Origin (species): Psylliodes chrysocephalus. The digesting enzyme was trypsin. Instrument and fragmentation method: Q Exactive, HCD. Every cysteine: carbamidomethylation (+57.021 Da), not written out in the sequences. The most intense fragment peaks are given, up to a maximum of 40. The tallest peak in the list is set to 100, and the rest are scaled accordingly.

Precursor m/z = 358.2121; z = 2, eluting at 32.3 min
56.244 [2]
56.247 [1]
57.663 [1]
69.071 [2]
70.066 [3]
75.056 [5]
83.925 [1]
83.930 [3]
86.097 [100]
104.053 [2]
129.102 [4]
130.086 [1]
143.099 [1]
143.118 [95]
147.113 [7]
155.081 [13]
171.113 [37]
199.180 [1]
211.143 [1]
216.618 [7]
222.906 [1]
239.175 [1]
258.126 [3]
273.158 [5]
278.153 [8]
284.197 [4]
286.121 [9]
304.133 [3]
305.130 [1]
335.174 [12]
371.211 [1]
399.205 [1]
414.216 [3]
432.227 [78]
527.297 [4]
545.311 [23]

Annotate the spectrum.
y1 147.113, y2 278.153, y3 335.174, y4 432.227, y4^2 216.618, y5 545.311, y5^2 273.158, b2 171.113, b3 284.197, y1-H2O 129.102, y1-NH3 130.086, y4-H2O 414.216, a2 143.118, int PG 155.081, int IP 211.143, int PGM 286.121, int IPGM 399.205, P immonium 70.066, L/I immonium 86.097, M immonium 104.053

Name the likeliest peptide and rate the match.
GIIPGMK
Confidence in the match: 99%

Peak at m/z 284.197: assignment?
m/z 284.197: b3, the first 3 residues (GII), charge 1+.

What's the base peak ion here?
m/z 86.097, ion L/I immonium, the immonium ion of leucine or isoleucine.

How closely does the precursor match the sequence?
From the calculated m/z, 358.2122, an error of -0.3 ppm follows.

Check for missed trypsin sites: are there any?
No, none.